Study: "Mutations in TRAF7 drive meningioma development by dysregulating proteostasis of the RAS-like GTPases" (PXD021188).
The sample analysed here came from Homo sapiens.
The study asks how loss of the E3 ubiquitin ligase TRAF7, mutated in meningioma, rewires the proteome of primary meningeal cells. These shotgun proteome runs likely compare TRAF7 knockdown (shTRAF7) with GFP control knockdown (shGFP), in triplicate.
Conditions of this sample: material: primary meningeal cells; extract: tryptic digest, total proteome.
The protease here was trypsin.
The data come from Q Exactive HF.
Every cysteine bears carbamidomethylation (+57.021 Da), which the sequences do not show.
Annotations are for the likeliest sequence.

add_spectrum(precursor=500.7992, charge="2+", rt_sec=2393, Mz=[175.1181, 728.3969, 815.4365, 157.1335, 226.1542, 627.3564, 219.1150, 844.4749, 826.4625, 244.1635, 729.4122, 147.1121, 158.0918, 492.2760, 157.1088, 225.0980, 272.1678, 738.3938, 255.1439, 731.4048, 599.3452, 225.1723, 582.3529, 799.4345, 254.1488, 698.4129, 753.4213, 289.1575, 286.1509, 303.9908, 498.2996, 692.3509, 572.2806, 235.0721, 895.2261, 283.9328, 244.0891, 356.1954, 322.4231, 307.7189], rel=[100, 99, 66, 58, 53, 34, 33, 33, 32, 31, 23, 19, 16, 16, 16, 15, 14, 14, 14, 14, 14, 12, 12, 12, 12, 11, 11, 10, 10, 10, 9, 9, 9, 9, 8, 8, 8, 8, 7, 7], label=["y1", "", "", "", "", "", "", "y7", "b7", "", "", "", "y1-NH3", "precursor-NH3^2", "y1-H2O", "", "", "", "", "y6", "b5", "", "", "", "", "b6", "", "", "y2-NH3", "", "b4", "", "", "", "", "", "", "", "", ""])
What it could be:
#1 RLVETVQR | secure, 99%
PTMs: none | Backbone bonds with an ion: 6 of 7 | Precursor neutral mass: 999.584 Da